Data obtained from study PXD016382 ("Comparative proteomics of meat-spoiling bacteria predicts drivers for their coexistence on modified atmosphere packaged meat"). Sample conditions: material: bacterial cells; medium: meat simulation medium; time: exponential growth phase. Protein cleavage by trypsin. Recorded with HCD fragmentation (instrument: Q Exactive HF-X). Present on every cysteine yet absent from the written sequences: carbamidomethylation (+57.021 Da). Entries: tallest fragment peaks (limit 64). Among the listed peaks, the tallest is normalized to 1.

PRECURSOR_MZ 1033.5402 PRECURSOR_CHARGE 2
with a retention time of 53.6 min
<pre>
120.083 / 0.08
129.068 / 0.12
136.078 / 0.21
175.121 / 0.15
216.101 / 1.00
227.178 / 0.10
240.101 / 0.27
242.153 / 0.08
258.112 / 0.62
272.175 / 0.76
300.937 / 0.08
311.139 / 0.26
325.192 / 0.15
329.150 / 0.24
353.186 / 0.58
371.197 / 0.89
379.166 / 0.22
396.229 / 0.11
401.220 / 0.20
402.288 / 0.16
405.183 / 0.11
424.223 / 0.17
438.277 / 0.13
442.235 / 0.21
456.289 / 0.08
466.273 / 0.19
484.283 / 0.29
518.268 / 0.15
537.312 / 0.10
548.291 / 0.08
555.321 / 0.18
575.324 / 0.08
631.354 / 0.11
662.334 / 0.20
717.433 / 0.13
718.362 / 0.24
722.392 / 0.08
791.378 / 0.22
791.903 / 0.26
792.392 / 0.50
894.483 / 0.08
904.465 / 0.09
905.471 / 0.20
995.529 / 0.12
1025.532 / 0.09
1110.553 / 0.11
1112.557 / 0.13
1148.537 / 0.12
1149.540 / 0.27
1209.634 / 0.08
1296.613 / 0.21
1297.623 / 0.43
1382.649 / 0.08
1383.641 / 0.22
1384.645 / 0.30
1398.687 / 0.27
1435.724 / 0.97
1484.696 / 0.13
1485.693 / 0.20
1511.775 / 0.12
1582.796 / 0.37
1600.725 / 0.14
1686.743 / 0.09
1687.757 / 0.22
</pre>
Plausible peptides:
- EQLIFPEVDYDTVDKVR 99%
Modifications: none
Formula: C93H144N22O31
Calculated mass: 2065.0368 Da
Intensity explained: 40%
Bonds covered: 10 of 16
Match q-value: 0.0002
From protein: Large ribosomal subunit protein uL5 (rplE, A0AAW9KBD3)
Species: Carnobacterium maltaromaticum
Observed mass: 2065.066 Da
Residues the ladder does not order: E1-Q2, P6-E7, Y10-D11, T12-D14, K15-V16
Interpreted peaks:
<pre>
120.083 / 0.08 [imm(F)]
129.068 / 0.12 [n/a]
136.078 / 0.21 [imm(Y)]
175.121 / 0.15 [y1]
216.101 / 1.00 [n/a]
227.178 / 0.10 [n/a]
240.101 / 0.27 [b2-H2O]
242.153 / 0.08 [n/a]
258.112 / 0.62 [b2]
272.175 / 0.76 [n/a]
300.937 / 0.08 [n/a]
311.139 / 0.26 [n/a]
325.192 / 0.15 [n/a]
329.150 / 0.24 [n/a]
353.186 / 0.58 [b3-H2O]
371.197 / 0.89 [b3]
379.166 / 0.22 [n/a]
396.229 / 0.11 [n/a]
401.220 / 0.20 [n/a]
402.288 / 0.16 [y3]
405.183 / 0.11 [n/a]
424.223 / 0.17 [n/a]
438.277 / 0.13 [n/a]
442.235 / 0.21 [n/a]
456.289 / 0.08 [a4]
466.273 / 0.19 [b4-H2O]
484.283 / 0.29 [b4]
518.268 / 0.15 [n/a]
537.312 / 0.10 [n/a]
548.291 / 0.08 [n/a]
555.321 / 0.18 [n/a]
575.324 / 0.08 [n/a]
631.354 / 0.11 [b5]
662.334 / 0.20 [n/a]
717.433 / 0.13 [y6]
718.362 / 0.24 [y12^2]
722.392 / 0.08 [n/a]
791.378 / 0.22 [n/a]
791.903 / 0.26 [y13^2]
792.392 / 0.50 [n/a]
894.483 / 0.08 [n/a]
904.465 / 0.09 [n/a]
905.471 / 0.20 [n/a]
995.529 / 0.12 [y8]
1025.532 / 0.09 [n/a]
1110.553 / 0.11 [y9]
1112.557 / 0.13 [n/a]
1148.537 / 0.12 [n/a]
1149.540 / 0.27 [n/a]
1209.634 / 0.08 [y10]
1296.613 / 0.21 [n/a]
1297.623 / 0.43 [n/a]
1382.649 / 0.08 [n/a]
1383.641 / 0.22 [n/a]
1384.645 / 0.30 [n/a]
1398.687 / 0.27 [n/a]
1435.724 / 0.97 [y12]
1484.696 / 0.13 [n/a]
1485.693 / 0.20 [n/a]
1511.775 / 0.12 [n/a]
1582.796 / 0.37 [y13]
1600.725 / 0.14 [n/a]
1686.743 / 0.09 [n/a]
1687.757 / 0.22 [n/a]
</pre>